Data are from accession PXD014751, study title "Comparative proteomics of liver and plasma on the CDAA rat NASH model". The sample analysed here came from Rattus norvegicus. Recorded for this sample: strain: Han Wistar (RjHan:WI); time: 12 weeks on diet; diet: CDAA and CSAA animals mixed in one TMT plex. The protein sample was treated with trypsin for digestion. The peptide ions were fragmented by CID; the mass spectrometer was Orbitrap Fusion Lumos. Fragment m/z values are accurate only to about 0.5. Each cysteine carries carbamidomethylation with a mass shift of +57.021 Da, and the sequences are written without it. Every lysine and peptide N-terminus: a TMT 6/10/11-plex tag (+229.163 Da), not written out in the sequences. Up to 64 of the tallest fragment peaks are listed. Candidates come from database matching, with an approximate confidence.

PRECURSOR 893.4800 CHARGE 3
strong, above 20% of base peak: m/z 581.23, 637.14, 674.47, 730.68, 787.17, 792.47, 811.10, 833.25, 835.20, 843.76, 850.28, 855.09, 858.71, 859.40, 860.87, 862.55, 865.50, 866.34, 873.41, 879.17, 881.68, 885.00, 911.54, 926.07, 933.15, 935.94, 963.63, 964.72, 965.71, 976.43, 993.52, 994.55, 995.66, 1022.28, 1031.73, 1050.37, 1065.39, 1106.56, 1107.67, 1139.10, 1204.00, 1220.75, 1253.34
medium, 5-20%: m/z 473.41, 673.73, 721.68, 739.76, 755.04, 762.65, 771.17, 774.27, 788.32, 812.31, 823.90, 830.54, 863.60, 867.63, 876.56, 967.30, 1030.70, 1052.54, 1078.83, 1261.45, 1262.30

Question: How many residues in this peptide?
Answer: 22 residues.

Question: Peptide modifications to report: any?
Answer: Nope.

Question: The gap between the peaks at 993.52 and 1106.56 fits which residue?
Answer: A residue mass of 113.08, that of leucine or isoleucine (L/I), matches the observed gap of 113.04.

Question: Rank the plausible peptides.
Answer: DHVPLATPNGDILIQDLSFEVR
Posterior probability: 99%

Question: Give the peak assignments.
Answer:
- y5, 637.14
- y7 +DL, 865.50
- y8 +Q, 993.52
- y9 +I, 1106.56
- y15^2, 858.71
- b3 +DHV, 581.23
- b6 +PLA, 862.55
- b7 +T, 963.63
- b11^2, 673.73
- b12^2 +I, 730.68
- b13^2 +L, 787.17
- b14^2 +I, 843.76
- b18^2, 1065.39
- b19^2 +F, 1139.10
- y8-17, 976.43
- b6 13C, 863.60
- y8 13C, 994.55

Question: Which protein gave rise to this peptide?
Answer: ATP-binding cassette sub-family D member 3 (Abcd3, P16970), residues 443 to 464.

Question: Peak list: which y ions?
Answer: y5, y7, y8, y9 and y15.